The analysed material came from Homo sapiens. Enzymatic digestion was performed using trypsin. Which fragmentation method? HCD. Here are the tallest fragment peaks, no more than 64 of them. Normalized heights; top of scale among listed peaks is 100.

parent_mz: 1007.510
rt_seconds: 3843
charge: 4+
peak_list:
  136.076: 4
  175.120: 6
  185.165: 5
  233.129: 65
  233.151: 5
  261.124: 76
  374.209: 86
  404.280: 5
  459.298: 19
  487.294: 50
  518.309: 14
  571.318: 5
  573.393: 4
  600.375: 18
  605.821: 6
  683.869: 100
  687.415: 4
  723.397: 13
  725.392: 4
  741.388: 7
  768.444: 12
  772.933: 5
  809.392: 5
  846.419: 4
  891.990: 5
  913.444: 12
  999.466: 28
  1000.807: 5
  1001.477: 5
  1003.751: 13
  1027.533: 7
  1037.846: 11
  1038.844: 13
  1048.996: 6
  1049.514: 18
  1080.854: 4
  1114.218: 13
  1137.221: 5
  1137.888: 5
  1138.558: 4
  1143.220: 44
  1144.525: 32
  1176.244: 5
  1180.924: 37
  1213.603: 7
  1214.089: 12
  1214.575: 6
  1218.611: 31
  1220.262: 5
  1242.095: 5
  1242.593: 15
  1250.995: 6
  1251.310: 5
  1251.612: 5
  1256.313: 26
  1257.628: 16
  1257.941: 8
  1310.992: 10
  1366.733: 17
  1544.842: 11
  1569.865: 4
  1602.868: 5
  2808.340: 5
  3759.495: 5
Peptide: PYLLISTQIRMEVGPTMVGDEQSDPELMQHLGASKR (high)
Mods: none
Formula: C173H284N48O56S3
Calculated mass: 4026.0013 Da
Bond coverage: 18 of 35
Protein match: GTP cyclohydrolase 1 feedback regulatory protein (GCHFR, P30047)
Protein's organism: Homo sapiens
Order taken from the database: P1-Y2, T7-Q8, I9-E12, P15-M17, G19-D20, E21-S23, P25-L27, M28-Q29, H30-L31, G32-K35
Annotated peaks: y1 +R (175.120); y5 (518.309); y7 +HL (768.444); y9 +MQ (1027.533); y12 +PEL (1366.733); y12++ (683.869); y13++ +D (741.388); y16++ +EQS (913.444); y18++ +GD (999.466); y19++ +V (1048.996); y22+++ +PTM (809.392); y23++ +G (1242.095); y28+++ (1037.846); y30+++ +TQ (1114.218); y31+++ +S (1143.220); y32+++ +I (1180.924); y33+++ +L (1218.611); y34+++ +L (1256.313); b2 +PY (261.124); b3 +L (374.209); b4 +L (487.294); b5 +I (600.375); b6 +S (687.415); b12++ (723.397); b13 +V (1544.842); b13++ (772.933); b16-NH3++ (891.990); a2 (233.129); a4 (459.298); imm Y (136.076); y23++ M+1 (1242.593)